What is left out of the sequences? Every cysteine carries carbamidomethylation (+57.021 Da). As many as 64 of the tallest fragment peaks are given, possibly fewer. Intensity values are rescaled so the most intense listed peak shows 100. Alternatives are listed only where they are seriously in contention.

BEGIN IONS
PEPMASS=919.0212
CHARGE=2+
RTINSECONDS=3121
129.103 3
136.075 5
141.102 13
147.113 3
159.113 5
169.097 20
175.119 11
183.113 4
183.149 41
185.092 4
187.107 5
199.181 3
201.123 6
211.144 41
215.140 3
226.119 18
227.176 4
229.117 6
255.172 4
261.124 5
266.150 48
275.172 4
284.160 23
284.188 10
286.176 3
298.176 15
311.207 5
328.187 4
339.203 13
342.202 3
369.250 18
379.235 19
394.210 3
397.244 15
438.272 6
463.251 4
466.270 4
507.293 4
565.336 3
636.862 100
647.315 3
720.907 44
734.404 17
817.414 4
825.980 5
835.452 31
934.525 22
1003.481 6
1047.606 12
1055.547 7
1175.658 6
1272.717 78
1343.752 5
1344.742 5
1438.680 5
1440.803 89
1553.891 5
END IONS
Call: VSPLPAPGALVTGTLSTGAK
Probability correct: 0.99
Elemental formula: C82H141N21O26
Share of listed intensity explained: 86%
Cleavages seen: 13 of 19
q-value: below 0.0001
Organism: Myxococcus xanthus
Observed mass: 1836.028 Da
Peak annotations: y(1) (147.113), y(3) (275.172), y(5) (463.251), y(8) (734.404), y(9) (835.452), y(10) (934.525), y(11) (1047.606), y(13) (1175.658), y(14) (1272.717), y(14)++ (636.862), y(15) (1343.752), y(16) (1440.803), y(16)++ (720.907), y(17) (1553.891), y(18)++ (825.980), b(2) (187.107), b(3) (284.160), b(4) (397.244), b(6) (565.336), y(1)-H2O (129.103), y(2)-NH3 (201.123), b(2)-H2O (169.097), b(3)-H2O (266.150), b(4)-H2O (379.235), a(2) (159.113), a(4) (369.250), int. PL-CO (183.149), int. SP (185.092), int. PL (211.144), int. TL (215.140), int. APG (226.119), int. SPL (298.176), int. PGAL (339.203), int. PAPGA (394.210), int. PGALV (438.272), int. PAPGAL (507.293)

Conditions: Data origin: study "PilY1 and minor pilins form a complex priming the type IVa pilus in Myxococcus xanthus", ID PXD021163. In terms of species, the sample is from Myxococcus xanthus DK 1622. Proteolysis was carried out with trypsin. Measurements were performed with Q Exactive as the instrument.